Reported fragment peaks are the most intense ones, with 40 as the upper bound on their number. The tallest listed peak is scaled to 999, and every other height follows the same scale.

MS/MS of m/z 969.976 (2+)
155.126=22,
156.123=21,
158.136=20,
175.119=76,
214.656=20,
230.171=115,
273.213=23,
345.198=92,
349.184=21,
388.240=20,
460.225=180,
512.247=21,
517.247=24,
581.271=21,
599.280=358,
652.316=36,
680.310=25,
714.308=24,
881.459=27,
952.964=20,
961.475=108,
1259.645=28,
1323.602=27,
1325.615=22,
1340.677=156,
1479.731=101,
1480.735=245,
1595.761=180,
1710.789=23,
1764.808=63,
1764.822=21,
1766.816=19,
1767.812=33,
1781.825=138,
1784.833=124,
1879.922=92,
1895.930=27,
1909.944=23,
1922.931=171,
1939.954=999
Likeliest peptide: [TMT6plex]-DDGYSTK[TMT6plex]DSYSSR
Assignment confidence: confident
Elemental formula: C76[13C]8H129N19[15N]2O31
Monoisotopic mass: 1937.9372 Da
Neutral mass: 1937.937 Da
Peak assignments: 175.119: y1+; 349.184: y3+; 512.247: y4+; 599.280: y5+; 714.308: y6+; 1259.645: y9+; 1479.731: y11+; 345.198: b1+; 460.225: b2+; 517.247: b3+; 680.310: b4+; 1340.677: b8+; 1764.822: b12+; 581.271: y5-H2O+; 652.316: a4+; 230.171: intact tag

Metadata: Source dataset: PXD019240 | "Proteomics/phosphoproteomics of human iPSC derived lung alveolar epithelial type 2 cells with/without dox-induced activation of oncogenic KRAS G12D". Origin (species): Homo sapiens. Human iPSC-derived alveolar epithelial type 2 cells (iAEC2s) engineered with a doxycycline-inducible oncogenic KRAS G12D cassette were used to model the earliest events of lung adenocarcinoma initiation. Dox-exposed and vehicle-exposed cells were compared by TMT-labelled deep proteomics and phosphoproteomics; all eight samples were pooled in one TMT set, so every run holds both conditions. Sample details: strain: iPSC line with NKX2-1 GFP and SFTPC tdTomato reporters; material: iPSC-derived alveolar epithelial type 2 cells; genotype: doxycycline-inducible KRAS G12D in AAVS1; extract: whole proteome; tmt mix: doxycycline vs vehicle. Protease used: trypsin. Acquired on Q Exactive HF-X. Where isotope peaks gave a fragment's charge, it was converted to its singly charged m/z.